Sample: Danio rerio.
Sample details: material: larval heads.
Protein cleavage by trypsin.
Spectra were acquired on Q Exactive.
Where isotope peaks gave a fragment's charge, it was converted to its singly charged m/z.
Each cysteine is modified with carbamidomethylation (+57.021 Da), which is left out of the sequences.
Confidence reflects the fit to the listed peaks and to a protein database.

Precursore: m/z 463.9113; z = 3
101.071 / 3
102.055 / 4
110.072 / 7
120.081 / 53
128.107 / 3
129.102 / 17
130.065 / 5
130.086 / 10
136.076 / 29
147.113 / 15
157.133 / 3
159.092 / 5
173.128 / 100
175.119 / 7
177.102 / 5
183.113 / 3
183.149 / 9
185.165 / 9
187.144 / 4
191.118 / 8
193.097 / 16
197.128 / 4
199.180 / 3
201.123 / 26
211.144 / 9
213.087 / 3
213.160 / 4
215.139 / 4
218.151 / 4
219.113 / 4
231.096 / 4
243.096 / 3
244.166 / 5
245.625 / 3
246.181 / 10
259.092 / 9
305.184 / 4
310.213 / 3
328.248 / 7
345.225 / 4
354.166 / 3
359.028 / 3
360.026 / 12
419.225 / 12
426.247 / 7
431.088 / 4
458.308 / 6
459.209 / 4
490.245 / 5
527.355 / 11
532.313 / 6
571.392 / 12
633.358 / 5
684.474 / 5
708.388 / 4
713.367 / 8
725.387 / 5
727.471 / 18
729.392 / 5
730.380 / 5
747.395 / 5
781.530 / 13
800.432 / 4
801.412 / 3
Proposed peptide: SIEELANTLNSAK (99%)
Modifications: none
Molecular formula: C58H100N16O23
Calculated monoisotopic mass: 1388.7147 Da
Mass error: -1.9 ppm
Share of listed intensity explained: 39%
Bonds covered: 9 of 12
Organism: Danio rerio
Annotated peaks: 173.128 a2, 201.123 b2, 129.102 y1-H2O, 147.113 y1, 419.225 y4, 130.086 y1-NH3, 532.313 y5, 633.358 y6, 730.380 y7-NH3, 729.392 y7-H2O, 747.395 y7, 218.151 y2, 102.055 imm(E), 459.209 b4, 305.184 y3, 800.432 y8-H2O, 183.113 b2-H2O, 801.412 y8-NH3